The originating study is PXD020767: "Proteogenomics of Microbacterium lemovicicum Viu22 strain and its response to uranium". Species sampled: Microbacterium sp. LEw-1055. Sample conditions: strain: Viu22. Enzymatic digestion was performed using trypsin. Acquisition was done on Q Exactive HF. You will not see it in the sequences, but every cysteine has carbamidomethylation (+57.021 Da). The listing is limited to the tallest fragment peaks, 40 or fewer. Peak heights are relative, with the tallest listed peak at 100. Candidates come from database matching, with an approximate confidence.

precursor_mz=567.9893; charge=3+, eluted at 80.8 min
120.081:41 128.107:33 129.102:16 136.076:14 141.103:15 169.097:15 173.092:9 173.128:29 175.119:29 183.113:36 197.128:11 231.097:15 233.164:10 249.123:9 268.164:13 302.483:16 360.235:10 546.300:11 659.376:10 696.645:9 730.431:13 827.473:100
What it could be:
- VTEFLTAIPAIGEGKR, probability 0.90
Mods: none
Calculated monoisotopic mass: 1700.9461 Da
Mass error: -0.0 ppm
Matched intensity: 69%
Cleavages seen: 5 of 15
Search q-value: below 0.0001
Precursor neutral mass: 1700.946 Da
Order not shown by the fragments: V1-I8, P9-A10, G12-E13, G14-K15
Explained peaks: imm. F at 120.081, int(PA-CO) at 141.103, int(PA) at 169.097, int(TA) at 173.092, a2 at 173.128, y1 at 175.119, b2-H2O at 183.113, int(TE) at 231.097, y3 at 360.235, y5 at 546.300, y6 at 659.376, y8 at 827.473